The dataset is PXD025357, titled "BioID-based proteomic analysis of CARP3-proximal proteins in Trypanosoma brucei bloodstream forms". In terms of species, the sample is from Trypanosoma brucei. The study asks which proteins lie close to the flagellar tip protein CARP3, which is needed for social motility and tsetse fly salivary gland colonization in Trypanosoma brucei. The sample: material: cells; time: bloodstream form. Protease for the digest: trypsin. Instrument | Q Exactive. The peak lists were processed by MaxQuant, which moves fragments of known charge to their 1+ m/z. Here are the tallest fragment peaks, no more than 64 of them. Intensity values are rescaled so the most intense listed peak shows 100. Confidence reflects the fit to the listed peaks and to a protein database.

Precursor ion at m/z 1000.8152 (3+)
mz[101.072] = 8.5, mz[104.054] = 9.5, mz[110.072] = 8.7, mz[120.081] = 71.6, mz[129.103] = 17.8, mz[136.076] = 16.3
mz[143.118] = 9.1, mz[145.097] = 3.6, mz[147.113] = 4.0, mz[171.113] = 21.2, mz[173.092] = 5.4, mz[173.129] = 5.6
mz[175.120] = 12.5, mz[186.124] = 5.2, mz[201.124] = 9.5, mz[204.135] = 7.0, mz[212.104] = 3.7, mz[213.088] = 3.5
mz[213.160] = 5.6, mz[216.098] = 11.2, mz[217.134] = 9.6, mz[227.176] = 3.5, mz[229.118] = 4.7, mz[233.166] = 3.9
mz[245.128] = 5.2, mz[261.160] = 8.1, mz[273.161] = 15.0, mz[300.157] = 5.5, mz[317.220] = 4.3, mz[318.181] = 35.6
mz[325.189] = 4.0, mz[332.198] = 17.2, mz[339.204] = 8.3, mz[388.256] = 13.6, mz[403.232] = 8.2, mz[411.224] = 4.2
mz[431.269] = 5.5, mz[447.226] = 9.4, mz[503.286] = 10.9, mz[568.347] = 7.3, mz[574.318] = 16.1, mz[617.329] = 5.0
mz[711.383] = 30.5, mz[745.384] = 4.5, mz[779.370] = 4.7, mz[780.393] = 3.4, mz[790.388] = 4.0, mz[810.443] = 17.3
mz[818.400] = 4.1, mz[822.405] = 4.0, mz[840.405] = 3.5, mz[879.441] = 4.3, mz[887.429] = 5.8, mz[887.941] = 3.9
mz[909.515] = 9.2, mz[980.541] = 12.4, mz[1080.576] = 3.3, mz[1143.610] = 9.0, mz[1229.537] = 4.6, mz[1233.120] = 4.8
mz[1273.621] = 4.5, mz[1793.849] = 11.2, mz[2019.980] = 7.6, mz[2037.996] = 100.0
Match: VAFLADMSQPFGGTFC[Carbamidomethyl]QYAVVHADALGK
Match probability: 99%
Mods: carbamidomethylation on C16; Molecular formula: C136H202N34O39S2; Calculated monoisotopic mass: 2999.4310 Da; Precursor error: -2.4 ppm; Intensity explained: 78%
Assigned peaks:
mz,ion
101.072,immonium Q
104.054,immonium M
110.072,immonium H
120.081,immonium F
129.103,y(1)-H2O
136.076,immonium Y
143.118,a(2)
147.113,y(1)
171.113,b(2)
186.124,y(2)-H2O
204.135,y(2)
216.098,internal-SQ
217.134,internal-PF-CO
233.166,internal-FL-CO
245.128,internal-PF
261.160,internal-FL
300.157,internal-LAD
317.220,y(3)
318.181,b(3)
332.198,internal-AFL
388.256,y(4)
403.232,internal-AFLA
431.269,b(4)
447.226,internal-FLAD
503.286,y(5)
574.318,y(6)
617.329,b(6)
711.383,y(7)
810.443,y(8)
840.405,y(15) 2+
909.515,y(9)
980.541,y(10)
1143.610,y(11)
1793.849,y(17)
2019.980,y(19)-H2O
2037.996,y(19)